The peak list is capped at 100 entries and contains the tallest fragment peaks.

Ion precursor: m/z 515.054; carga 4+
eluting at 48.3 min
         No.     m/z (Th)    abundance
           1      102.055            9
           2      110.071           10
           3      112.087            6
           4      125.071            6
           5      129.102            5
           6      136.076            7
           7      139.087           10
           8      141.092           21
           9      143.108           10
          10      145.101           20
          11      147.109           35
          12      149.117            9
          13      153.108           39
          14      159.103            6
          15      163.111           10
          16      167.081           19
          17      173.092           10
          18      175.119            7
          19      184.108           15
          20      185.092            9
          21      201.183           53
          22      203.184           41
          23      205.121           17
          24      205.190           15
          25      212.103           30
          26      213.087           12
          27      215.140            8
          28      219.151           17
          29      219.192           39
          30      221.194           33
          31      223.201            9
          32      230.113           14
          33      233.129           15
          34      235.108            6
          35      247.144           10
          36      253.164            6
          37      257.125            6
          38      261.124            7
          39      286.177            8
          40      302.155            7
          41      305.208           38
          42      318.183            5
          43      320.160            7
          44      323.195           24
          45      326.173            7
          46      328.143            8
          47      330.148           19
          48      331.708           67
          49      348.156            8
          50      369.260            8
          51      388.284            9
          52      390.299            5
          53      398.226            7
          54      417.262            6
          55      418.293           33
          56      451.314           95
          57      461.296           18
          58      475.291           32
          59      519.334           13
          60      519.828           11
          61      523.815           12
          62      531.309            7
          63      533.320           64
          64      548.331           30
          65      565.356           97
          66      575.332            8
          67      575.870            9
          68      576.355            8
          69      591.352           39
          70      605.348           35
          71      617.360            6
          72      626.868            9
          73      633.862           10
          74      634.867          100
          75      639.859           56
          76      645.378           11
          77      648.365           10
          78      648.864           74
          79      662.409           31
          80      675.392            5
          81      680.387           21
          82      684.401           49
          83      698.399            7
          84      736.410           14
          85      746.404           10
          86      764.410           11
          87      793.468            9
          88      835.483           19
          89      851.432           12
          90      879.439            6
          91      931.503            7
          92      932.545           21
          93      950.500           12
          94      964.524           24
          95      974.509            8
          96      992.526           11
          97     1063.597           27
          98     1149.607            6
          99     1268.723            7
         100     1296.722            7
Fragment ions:
m/z 451.314: y(1)
m/z 565.356: y(2)
m/z 662.409: y(3)
m/z 331.708: y(3)^2
m/z 418.293: b(1)
m/z 533.320: b(2)
m/z 680.387: b(3)
m/z 793.468: b(4)
m/z 475.291: b(5)^2
m/z 523.815: b(6)^2
m/z 605.348: b(7)^2
m/z 1296.722: b(8)
m/z 648.864: b(8)^2
m/z 698.399: b(9)^2
m/z 548.331: y(2)-NH3
m/z 645.378: y(3)-NH3
m/z 323.195: y(3)-NH3^2
m/z 932.545: b(5)-NH3
m/z 639.859: b(8)-H2O^2
m/z 390.299: a(1)
m/z 1268.723: a(8)
m/z 112.087: imm(R-NH3)
m/z 136.076: imm(Y)
m/z 305.208: whole tag
Best match: [+304.2054]-LDFLRPYSVPNK[+304.2054] [near certain, 99%]
Modified residues: an iTRAQ 8-plex tag on the N-terminus and an iTRAQ 8-plex tag on K12
Elemental formula: C82[13C]14H153N23[15N]2O24
Explained intensity: 41%
Bond coverage: 11 of 11
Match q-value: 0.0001
Protein match: proteasome endopeptidase complex (PSMB7, A0A8C2R351)
Measured neutral mass: 2056.187 Da
Order not fixed by the main ion series: none

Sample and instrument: The sample comes from Capra hircus. Sample conditions: strain: Anhui white goat; material: ovary; itraq mix: prepubertal and pubertal ovaries. Digest: trypsin. Run on Q Exactive HF.